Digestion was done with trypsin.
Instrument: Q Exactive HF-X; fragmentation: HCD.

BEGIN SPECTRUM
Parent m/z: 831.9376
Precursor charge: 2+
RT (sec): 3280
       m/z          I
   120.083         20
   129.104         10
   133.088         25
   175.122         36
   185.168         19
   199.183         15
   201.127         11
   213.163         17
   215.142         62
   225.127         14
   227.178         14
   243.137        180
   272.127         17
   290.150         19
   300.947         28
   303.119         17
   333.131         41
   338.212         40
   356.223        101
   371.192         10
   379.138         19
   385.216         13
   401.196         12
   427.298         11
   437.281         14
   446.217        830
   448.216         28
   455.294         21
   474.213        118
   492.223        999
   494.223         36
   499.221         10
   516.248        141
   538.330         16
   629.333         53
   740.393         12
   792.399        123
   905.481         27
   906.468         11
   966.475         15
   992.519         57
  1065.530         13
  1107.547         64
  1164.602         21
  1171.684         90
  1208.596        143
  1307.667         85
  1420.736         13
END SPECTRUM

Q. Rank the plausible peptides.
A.
- ELIVTDSIYLPEDR, 90%

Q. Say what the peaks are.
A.
y1: 175.122
a2: 215.142
b2-18: 225.127
b2: 243.137
y2: 290.150
b3-18: 338.212
b3: 356.223
a4: 427.298
b4-18: 437.281
b4: 455.294
y4-17: 499.221
y4: 516.248
b5-18: 538.330
y5: 629.333
b7-18: 740.393
y6: 792.399
y7: 905.481
y8: 992.519
y9: 1107.547
y10: 1208.596
y11: 1307.667

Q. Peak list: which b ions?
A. b2, b3 and b4.

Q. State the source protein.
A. Ribose-phosphate pyrophosphokinase (prs, A0A2R8A412, Carnobacterium divergens), residues 274 to 287.